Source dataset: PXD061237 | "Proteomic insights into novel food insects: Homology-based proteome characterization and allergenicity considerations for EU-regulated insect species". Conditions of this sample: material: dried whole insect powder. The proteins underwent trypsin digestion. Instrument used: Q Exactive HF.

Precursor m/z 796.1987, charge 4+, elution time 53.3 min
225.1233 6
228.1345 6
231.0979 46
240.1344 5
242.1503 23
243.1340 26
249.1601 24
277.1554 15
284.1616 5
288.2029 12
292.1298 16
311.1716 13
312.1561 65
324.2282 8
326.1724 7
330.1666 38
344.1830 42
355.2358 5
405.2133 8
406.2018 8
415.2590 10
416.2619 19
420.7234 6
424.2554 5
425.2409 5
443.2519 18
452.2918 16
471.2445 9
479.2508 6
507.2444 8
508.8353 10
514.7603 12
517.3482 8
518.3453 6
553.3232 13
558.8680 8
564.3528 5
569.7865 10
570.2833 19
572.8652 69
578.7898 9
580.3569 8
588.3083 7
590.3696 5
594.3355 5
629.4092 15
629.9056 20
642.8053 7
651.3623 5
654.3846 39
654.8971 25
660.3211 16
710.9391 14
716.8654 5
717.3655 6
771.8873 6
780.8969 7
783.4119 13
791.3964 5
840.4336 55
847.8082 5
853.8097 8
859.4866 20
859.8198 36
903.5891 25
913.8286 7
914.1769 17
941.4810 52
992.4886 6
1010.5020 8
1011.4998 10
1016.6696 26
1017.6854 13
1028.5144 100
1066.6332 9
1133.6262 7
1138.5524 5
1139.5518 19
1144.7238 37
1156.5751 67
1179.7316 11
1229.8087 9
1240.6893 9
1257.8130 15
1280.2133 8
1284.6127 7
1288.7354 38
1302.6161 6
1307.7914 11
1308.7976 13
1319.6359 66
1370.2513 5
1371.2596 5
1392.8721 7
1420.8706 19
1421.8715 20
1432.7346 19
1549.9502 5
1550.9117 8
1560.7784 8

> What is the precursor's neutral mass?
With 1.00728 as the proton mass, (m/z − 1.00728) × 4 = 3180.766 Da.

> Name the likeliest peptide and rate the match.
VTELYPNVLRPLLIQIYQSTGETHQIR (confidence 0.99)

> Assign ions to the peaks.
{"1028.5144": "y9+", "1156.5751": "y10+", "1319.6359": "y11+", "312.1561": "b3-H2O+", "840.4336": "y7+", "941.4810": "y8+", "231.0979": "internal TE", "344.1830": "internal TEL", "330.1666": "b3+", "859.8198": "y22+++ M+1", "243.1340": "internal EL", "249.1601": "internal LY-CO", "242.1503": "internal IQ", "859.4866": "y22+++", "1139.5518": "y10-NH3+", "416.2619": "y3+", "443.2519": "b4+", "660.3211": "y11++", "292.1298": "internal YQ", "277.1554": "internal LY", "783.4119": "y6+", "311.1716": "internal PNV", "553.3232": "y4+", "288.2029": "y2+", "514.7603": "y9++", "569.7865": "y10-H2O++", "415.2590": "a4+", "471.2445": "y8++", "578.7898": "y10++", "324.2282": "internal PLL", "405.2133": "internal QIY", "1010.5020": "y9-H2O+", "580.3569": "internal PNVLR", "1560.7784": "y13+", "507.2444": "internal TELY", "1280.2133": "y22-NH3++", "588.3083": "b5-H2O+", "326.1724": "internal TEL-H2O", "780.8969": "y13++", "717.3655": "y12++ M+1", "1302.6161": "y11-NH3+", "771.8873": "y13-H2O++", "420.7234": "y7++", "225.1233": "internal EL-H2O", "716.8654": "y12++", "1138.5524": "y10-H2O+", "425.2409": "b4-H2O+", "1370.2513": "y23++", "424.2554": "internal PNVL", "355.2358": "internal LIQ"}